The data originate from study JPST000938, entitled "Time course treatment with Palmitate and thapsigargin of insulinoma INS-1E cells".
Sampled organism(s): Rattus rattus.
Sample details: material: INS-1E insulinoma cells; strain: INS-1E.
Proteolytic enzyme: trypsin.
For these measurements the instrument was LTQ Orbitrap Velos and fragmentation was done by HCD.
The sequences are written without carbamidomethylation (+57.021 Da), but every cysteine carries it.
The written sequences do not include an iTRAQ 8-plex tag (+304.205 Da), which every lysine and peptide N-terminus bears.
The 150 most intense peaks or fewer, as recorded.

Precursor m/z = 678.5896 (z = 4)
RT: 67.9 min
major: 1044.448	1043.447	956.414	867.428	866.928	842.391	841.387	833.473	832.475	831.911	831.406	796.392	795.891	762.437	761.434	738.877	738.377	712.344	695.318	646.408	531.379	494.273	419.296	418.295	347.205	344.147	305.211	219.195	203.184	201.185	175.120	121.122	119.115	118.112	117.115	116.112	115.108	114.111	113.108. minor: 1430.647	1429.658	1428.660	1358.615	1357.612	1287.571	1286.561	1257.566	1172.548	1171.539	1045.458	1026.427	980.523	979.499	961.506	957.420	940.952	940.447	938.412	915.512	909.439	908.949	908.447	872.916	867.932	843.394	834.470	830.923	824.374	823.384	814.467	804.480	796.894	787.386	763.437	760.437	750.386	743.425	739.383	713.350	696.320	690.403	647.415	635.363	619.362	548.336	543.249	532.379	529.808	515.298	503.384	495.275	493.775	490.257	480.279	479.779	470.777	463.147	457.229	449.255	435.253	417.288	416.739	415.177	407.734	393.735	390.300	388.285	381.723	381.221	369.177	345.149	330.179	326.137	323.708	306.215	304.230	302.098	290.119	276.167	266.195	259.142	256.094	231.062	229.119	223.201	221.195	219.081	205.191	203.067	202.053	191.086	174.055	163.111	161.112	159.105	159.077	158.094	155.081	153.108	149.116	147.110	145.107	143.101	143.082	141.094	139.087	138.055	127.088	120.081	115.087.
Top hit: LLDDAM[Oxidation]AADKSDEW[Dioxidation]FATR
How sure: 0.90
Lower-ranked matches: -
Elemental formula: C103[13C]14H183N29[15N]2O40S | Calculated mass: 2710.3370 Da | Explained intensity: 78% | Bonds covered: 17 of 17 | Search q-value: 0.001 | Neutral mass: 2710.329 Da | Order not fixed by the main ion series: none
Peak assignments: tag reporter at 113.108, tag reporter at 114.111, internal-AA-CO at 115.087, tag reporter at 115.108, tag reporter at 116.112, tag reporter at 117.115, tag reporter at 118.112, tag reporter at 119.115, tag reporter at 121.122, internal-AA at 143.082, y1-NH3 at 158.094, y1 at 175.120, internal-AM[Oxidation]-CO at 191.086, internal-SD at 203.067, internal-AM[Oxidation] at 219.081, internal-LD at 229.119, internal-DD at 231.062, y2-NH3 at 259.142, y2 at 276.167, internal-AM[Oxidation]A at 290.119, internal-DDA at 302.098, cleaved tag at 305.211, cleaved tag+i at 306.215, y3-NH3 at 330.179, internal-LDD at 344.147, internal-LDD+i at 345.149, y3 at 347.205, a1 at 390.300, internal-LDDA at 415.177, b1 at 418.295, b1+i at 419.296, internal-DEW[Dioxidation] at 463.147, y4 at 494.273, y4+i at 495.275, a2 at 503.384, b2 at 531.379, b2+i at 532.379, internal-DK at 548.336, internal-DKS at 635.363, b3 at 646.408, b3+i at 647.415, internal-AADK at 690.403, y5-NH3 at 695.318, y5-NH3+i at 696.320, y5 at 712.344, y5+i at 713.350, y9^2 at 738.377, y9^2+i at 738.877, y9^2+2i at 739.383, b4-H2O at 743.425, internal-DKSD at 750.386, b4 at 761.434, b4+i at 762.437, b4+2i at 763.437, y10^2 at 795.891, y10^2+i at 796.392, y10^2+2i at 796.894, a5 at 804.480, b5-H2O at 814.467, y11^2 at 831.406, y11^2+i at 831.911, b5 at 832.475, b5+i at 833.473, b5+2i at 834.470, y6 at 841.387, y6+i at 842.391, y6+2i at 843.394, y12^2 at 866.928, y12^2+i at 867.428, y12^2+2i at 867.932, y13-CH4SO^2 at 908.447, y13-CH4SO^2+i at 908.949, y13-CH4SO^2+2i at 909.439, b6-CH4SO at 915.512, y7-H2O at 938.412, y13^2 at 940.447, y13^2+i at 940.952, y7 at 956.414, y7+i at 957.420, b6-H2O at 961.506, y8-NH3 at 1026.427, y8 at 1043.447, y8+i at 1044.448, y8+2i at 1045.458